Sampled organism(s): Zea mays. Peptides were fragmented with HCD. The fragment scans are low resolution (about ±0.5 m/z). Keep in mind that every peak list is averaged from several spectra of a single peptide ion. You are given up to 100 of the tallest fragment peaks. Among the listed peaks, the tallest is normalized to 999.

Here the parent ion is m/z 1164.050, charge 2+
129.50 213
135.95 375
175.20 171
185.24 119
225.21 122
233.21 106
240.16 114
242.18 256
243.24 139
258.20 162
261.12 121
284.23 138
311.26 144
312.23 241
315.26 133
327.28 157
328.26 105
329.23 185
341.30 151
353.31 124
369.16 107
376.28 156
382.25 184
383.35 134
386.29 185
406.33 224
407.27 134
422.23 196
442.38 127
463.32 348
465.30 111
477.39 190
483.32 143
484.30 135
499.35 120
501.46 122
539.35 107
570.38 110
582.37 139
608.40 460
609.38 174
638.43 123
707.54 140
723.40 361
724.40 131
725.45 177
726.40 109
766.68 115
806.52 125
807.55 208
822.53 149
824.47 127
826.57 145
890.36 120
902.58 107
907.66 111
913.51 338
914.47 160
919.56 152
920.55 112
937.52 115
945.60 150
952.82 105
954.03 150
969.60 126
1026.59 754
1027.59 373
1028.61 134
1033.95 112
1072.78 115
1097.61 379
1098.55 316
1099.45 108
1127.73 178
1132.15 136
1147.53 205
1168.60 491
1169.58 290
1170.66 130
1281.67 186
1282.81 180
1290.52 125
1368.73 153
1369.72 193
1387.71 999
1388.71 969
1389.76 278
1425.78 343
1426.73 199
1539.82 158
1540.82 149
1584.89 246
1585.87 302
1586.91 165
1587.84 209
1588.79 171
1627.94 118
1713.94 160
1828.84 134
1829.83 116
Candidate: LQSAVDSSNGSLAAGFVDMTNSR (99%)
Mods: none
Chemical formula: C95H155N29O37S
Calculated monoisotopic mass: 2326.0859 Da
Order not shown by the fragments: L1-Q2, A4-V5, N21-S22
Fragment annotation: 175.20: y1, 225.21: b2-NH3, 242.18: b2, 311.26: b3-H2O, 312.23: b3-NH3, 329.23: b3, 376.28: y3, 382.25: b4-H2O, 477.39: y4, 499.35: b5, 608.40: y5, 609.38: y5 iso1, 723.40: y6, 724.40: y6 iso1, 822.53: y7, 902.58: b9, 969.60: y8, 1026.59: y9, 1027.59: y9 iso1, 1097.61: y10, 1098.55: y10 iso1, 1168.60: y11, 1169.58: y11 iso1, 1281.67: y12, 1282.81: y12 iso1, 1368.73: y13, 1425.78: y14, 1426.73: y14 iso1, 1539.82: y15, 1540.82: y15 iso1, 1587.84: b17-NH3, 1588.79: b17-NH3 iso1, 1713.94: y17, 1828.84: y18, 1829.83: y18 iso1